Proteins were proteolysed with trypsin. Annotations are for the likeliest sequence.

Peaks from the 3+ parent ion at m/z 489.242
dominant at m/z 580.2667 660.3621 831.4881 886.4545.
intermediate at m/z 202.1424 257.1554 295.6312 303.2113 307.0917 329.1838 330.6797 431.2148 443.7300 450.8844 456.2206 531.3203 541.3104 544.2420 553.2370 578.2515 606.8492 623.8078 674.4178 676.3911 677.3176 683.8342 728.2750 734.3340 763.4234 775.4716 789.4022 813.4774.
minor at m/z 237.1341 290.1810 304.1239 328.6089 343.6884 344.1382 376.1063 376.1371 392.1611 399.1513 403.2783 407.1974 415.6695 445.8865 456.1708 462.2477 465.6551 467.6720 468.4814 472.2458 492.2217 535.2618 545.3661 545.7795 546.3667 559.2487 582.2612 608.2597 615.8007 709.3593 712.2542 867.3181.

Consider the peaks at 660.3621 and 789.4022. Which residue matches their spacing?
The interval measures 129.0401 and matches glutamate (E), residue mass 129.0426.

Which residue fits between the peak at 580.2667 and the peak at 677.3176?
The gap is 97.0509, which matches proline (P), residue mass 97.0528.

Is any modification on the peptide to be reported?
None to report.

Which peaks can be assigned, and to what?
303.2113: y2 +KR, 531.3203: y4 +EV, 660.3621: y5 +E, 789.4022: y6 +E, 886.4545: y7 +P, 443.7300: y7++, 683.8342: y11++, 456.2206: y11+++, 237.1341: b2 +VH, 580.2667: b5 +VED, 677.3176: b6 +P, 582.2612: b10++, 257.1554: y4-H2O++

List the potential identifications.
1. VHVEDPEEEVKR, very strong, 99%